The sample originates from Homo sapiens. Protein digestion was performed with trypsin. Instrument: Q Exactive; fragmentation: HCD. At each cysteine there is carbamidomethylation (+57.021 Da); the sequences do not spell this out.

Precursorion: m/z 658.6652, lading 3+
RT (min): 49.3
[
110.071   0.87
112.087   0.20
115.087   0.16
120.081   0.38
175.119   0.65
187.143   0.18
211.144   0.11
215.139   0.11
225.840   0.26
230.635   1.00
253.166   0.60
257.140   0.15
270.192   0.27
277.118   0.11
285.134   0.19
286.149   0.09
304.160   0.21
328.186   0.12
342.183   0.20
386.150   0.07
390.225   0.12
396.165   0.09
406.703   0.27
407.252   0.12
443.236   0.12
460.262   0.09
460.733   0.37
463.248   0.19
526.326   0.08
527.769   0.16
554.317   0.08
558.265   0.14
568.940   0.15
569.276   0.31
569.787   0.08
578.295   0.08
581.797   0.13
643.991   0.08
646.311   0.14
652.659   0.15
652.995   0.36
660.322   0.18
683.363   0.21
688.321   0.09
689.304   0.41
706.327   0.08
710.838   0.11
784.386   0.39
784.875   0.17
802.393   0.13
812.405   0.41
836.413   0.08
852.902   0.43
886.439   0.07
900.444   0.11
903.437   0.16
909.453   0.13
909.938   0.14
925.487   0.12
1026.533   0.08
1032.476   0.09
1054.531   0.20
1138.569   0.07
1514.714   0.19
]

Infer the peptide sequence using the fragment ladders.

For precursor m/z 658.6652 and charge 3+: neutral mass 1972.974 Da.

Starting from water plus a proton (19.018), the y series reads from the C-terminus:
y1 175.119: +156.101 = R
y2 304.160: +129.041 = E
y3 460.262: +156.102 = R
y5 706.327: +246.065 = a mass that would fit D + M
Last y ion to MH+: 1267.65 = unidentified residues

b series, N-terminal end first, starting from the mass of a proton (1.007):
b2 270.192: +269.185 = a mass that would fit L/I + R
b3 407.252: +137.060 = H
b4 554.317: +147.065 = F
b5 683.363: +129.046 = E
b6 812.405: +129.042 = E
b7 925.487: +113.082 = L/I
b8 1054.531: +129.044 = E
b? 1514.714: +460.183 = unidentified residues
Remaining mass between the last b ion and MH+ - H2O: 441.26 = unidentified residues

Joining the ladders at b 1054.531 and y 706.327: 214.13 = a mass that would fit L/I + T

What the steps support is [269.185]HFEELE[214.13][246.065]RER; they leave the rest open. Read L as L or I.

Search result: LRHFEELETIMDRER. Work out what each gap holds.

The gap of 269.185 is LR, calculated 269.185.
The gap of 214.13 is TI, calculated 214.132.
The gap of 246.065 is MD, calculated 246.067.
Peptide mass: 1972.979 Da (calculated).

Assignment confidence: 99%
Assignments:
y1	175.12
y2	304.16
y3	460.26
y3 2+	230.64
y5	706.33
y7 2+	460.73
y9 2+	581.80
y10 2+	646.31
y11 2+	710.84
y13 2+	852.90
y13 3+	568.94
b2	270.19
b3	407.25
b4	554.32
b5	683.36
b5 2+	342.18
b6	812.41
b6 2+	406.70
b7	925.49
b7 2+	463.25
b8	1054.53
b8 2+	527.77
b9 2+	578.30
b12	1514.71
b14 2+	900.44
y2-H2O	286.15
y3-NH3	443.24
y4-NH3	558.27
y5-H2O	688.32
y5-NH3	689.30
y6-NH3	802.39
y7-NH3	903.44
y8-NH3	1032.48
b2-NH3	253.17
b3-NH3	390.23
a4	526.33
a8	1026.53
precursor-H2O 3+	652.66
precursor-NH3 3+	653.00
internal TI-CO	187.14
internal TI	215.14
internal HF-CO	257.14
internal FE	277.12
internal HF	285.13
Imm-H	110.07
Imm-R-NH3	112.09
Imm-F	120.08
y13 3+ M+1	569.28